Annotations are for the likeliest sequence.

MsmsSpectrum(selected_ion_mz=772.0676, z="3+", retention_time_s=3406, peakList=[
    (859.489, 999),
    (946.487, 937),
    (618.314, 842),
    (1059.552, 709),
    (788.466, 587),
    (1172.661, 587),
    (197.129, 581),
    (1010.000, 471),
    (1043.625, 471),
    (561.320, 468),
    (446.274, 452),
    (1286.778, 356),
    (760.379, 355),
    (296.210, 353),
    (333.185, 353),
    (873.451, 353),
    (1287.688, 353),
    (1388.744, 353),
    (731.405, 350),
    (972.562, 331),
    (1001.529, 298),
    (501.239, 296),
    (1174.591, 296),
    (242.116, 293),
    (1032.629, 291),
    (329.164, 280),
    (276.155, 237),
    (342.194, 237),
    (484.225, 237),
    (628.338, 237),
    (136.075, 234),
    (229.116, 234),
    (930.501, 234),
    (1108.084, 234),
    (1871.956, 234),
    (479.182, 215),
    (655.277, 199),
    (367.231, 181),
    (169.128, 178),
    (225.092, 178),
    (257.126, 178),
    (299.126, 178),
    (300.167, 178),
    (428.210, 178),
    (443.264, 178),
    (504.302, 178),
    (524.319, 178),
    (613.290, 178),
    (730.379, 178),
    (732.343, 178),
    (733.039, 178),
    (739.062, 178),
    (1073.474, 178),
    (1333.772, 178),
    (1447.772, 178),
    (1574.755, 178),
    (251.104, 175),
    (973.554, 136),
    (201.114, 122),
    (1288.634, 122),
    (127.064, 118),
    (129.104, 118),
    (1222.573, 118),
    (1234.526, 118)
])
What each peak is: y3 (333.185) | y4 (446.274) | y5 (561.320) | y6 (618.314) | y7 (731.405) | y8 (859.489) | y9 (946.487) | y10 (1059.552) | y11 (1174.591) | y12 (1287.688) | y13 (1388.744) | y18 (1871.956) | y19^2 (1010.000) | y21^2 (1108.084) | b2 (197.129) | b4 (443.264) | b12^2 (628.338) | y19-NH3^2 (1001.529) | a2 (169.128) | internal-LD (229.116)
Match: VPVFGTSTHTLDISQLGDLGTR (secure)
Modifications: none; Error: -6.7 ppm; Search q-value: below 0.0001; Order not fixed by the main ion series: G5-H9, G20-R22

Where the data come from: Protease: trypsin.